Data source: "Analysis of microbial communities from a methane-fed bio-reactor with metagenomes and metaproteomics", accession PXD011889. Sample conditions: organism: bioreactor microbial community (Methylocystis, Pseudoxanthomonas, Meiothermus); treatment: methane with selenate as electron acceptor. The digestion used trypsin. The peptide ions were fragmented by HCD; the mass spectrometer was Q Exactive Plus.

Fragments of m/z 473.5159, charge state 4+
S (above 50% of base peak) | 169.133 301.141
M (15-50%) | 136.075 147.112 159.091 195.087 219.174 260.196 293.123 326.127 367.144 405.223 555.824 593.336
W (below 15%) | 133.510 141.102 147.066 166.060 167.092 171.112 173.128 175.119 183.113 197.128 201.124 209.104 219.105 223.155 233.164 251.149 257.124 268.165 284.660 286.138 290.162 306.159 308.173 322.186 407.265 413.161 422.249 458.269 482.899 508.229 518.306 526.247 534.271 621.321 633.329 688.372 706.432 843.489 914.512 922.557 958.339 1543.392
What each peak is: 326.127 = b(3), 147.112 = y(1), 159.091 = immonium W, 405.223 = int PVAH, 555.824 = y(9)^2, 260.196 = y(2), 593.336 = y(4), 308.173 = int GHI, 518.306 = int PVAHI, 526.247 = b(5), 268.165 = int APV, 621.321 = b(6)-H2O, 843.489 = y(6), 322.186 = int AHI, 508.229 = b(5)-H2O, 914.512 = y(7), 706.432 = y(5), 407.265 = y(3), 422.249 = y(6)^2
Call: MGHISLAAPVAHIWFLK (confident, 99%)
Formula: C91H139N23O19S
Monoisotopic mass: 1890.0338 Da
Cleavages seen: 10 of 16
Neutral mass: 1890.034 Da